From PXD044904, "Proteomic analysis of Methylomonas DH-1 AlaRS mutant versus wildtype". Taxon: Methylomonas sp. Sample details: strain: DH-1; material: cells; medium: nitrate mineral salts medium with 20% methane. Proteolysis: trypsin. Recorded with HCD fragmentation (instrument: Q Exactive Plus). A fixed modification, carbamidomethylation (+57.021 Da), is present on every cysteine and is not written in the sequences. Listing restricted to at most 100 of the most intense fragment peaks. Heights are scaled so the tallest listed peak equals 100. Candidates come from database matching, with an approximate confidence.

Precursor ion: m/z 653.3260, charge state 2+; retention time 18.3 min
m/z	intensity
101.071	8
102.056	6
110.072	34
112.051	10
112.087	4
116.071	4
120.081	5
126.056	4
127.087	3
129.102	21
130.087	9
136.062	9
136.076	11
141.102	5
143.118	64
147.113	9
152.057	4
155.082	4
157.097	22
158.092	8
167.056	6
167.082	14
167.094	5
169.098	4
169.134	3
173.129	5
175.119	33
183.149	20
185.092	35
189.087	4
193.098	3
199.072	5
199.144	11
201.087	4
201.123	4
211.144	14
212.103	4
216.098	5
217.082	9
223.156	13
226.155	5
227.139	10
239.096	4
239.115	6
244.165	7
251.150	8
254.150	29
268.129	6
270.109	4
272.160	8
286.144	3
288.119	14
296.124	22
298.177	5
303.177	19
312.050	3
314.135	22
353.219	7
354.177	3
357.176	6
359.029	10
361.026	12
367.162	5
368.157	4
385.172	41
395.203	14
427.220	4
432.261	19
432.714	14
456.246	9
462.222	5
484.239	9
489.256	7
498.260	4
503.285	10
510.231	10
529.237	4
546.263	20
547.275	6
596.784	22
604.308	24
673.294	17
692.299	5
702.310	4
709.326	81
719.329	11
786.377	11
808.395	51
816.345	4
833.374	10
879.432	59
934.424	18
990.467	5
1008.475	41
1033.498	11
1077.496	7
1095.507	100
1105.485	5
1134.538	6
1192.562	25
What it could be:
* IPSEAVYNEGAR: 99%
Formula: C56H88N16O20
Mass error: +1.0 ppm
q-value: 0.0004
Measured neutral mass: 1304.637 Da
Residues the ladder does not order: N8-E9, G10-A11
Peak assignments: 102.056 (E immonium) | 112.087 (R-17 immonium) | 136.076 (Y immonium) | 158.092 (y1-17) | 175.119 (y1) | 183.149 (a2) | 211.144 (b2) | 270.109 (SEA-18 internal) | 288.119 (SEA internal) | 296.124 (PSE-18 internal) | 298.177 (b3) | 303.177 (y3) | 314.135 (PSE internal) | 385.172 (PSEA internal) | 427.220 (b4) | 484.239 (PSEAV internal) | 498.260 (b5) | 529.237 (y5-17) | 546.263 (y5) | 596.784 (y11^2+) | 692.299 (y6-17) | 709.326 (y6) | 808.395 (y7) | 879.432 (y8) | 990.467 (y9-18) | 1008.475 (y9) | 1077.496 (y10-18) | 1095.507 (y10) | 1192.562 (y11)